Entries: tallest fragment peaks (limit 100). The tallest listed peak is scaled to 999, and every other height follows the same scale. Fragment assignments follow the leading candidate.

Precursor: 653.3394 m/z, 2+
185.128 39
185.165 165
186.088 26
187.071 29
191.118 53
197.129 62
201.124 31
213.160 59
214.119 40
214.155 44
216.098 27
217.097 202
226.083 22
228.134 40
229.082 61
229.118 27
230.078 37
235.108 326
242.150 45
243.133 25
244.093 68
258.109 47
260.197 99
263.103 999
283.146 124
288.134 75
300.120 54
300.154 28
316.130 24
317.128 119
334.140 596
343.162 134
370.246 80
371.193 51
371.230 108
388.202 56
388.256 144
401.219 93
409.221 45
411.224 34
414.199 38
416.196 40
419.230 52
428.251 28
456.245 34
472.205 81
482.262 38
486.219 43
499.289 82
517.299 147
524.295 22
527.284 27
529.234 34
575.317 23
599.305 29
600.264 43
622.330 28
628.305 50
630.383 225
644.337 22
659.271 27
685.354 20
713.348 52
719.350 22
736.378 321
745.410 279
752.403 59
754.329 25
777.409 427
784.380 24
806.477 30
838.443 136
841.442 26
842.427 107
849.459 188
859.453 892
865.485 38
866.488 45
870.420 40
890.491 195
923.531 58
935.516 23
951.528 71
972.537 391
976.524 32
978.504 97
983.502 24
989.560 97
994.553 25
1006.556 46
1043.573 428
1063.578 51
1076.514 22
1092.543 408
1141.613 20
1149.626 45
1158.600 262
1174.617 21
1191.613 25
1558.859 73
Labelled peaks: b2 263.103 | y7 859.453 | b3 334.140 | y9 1043.573 | y8 972.537 | a2 235.108 | y6 745.410 | y10 1158.600 | y5 630.383 | y4 517.299 | y3 388.256 | int. LND 343.162 | y3-NH3 371.230 | y7-NH3 842.427 | y2 260.197 | y4-H2O 499.289 | int. NDLE 472.205 | y3-H2O 370.246 | int. LEQ 371.193 | int. EQ 258.109 | int. QL 242.150 | int. QL-CO 214.155 | int. DLEQ 486.219 | int. LN 228.134 | int. AL 185.128 | int. DALN 414.199 | int. ND 230.078 | int. LNDL 456.245 | int. DL-CO 201.124 | int. DA 187.071 | int. DAL 300.154 | b6-NH3 659.271 | int. DL 229.118 | y7-H2O 841.442 | int. LE 243.133 | b3-H2O 316.130 | p-H2O(2+) 644.337
What it could be:
#1 FDALNDLEQLK | 99%
PTMs: none | Formula: C58H92N14O20 | Calculated monoisotopic mass: 1304.6612 Da | Mass error: +2.3 ppm | Backbone bonds with an ion: 9 of 10 | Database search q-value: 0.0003 | Neutral mass: 1304.664 Da | Residues whose order the peaks leave open: L10-K11

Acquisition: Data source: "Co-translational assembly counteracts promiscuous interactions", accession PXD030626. Sample species: Saccharomyces cerevisiae. The sample: material: affinity pull-down eluate. The peptides come from proteins digested with trypsin. The measurements were made on Orbitrap Fusion Lumos. Charge deconvolution was applied to those fragments whose charge was readable.